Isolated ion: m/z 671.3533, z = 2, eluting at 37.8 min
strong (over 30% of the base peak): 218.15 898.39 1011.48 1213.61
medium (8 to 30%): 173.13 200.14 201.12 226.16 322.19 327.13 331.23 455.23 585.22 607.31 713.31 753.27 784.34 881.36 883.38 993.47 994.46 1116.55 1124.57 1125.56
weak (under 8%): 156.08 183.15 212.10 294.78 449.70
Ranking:
- KPNDEEANLIAK (0.99)
Mods: none; Theoretical neutral mass: 1340.6936 Da; Backbone bonds with an ion: 8 of 11; Order not shown by the fragments: N3-D4, A11-K12
Ion assignments: 218.15 = y2 | 331.23 = y3 | 1116.55 = y10 | 1213.61 = y11 | 607.31 = y11++ | 226.16 = b2 | 455.23 = b4 | 713.31 = b6 | 784.34 = b7 | 898.39 = b8 | 449.70 = b8++ | 1011.48 = b9 | 1124.57 = b10 | 200.14 = y2-H2O | 201.12 = y2-NH3 | 322.19 = b3-H2O | 881.36 = b8-NH3 | 993.47 = b9-H2O | 994.46 = b9-NH3 | 212.10 = int(PN) | 327.13 = int(PND) | 585.22 = int(PNDEE)

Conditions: Log-phase biomass pooled from duplicate cultures; SDS/HEPES lysis, DTT/iodoacetamide, magnetic bead (SP3-like) cleanup, overnight trypsin digestion; reverse-phase LC-MS/MS on a Q Exactive, technical triplicate injections, spectral counting. The sample: organism: Thalassiosira pseudonana; strain: CCMP1335; material: whole cells; treatment: cobalt added (no zinc); time: log phase; medium: EDTA-buffered trace metal seawater medium. Cleavage enzyme: trypsin. Instrument of acquisition: Q Exactive.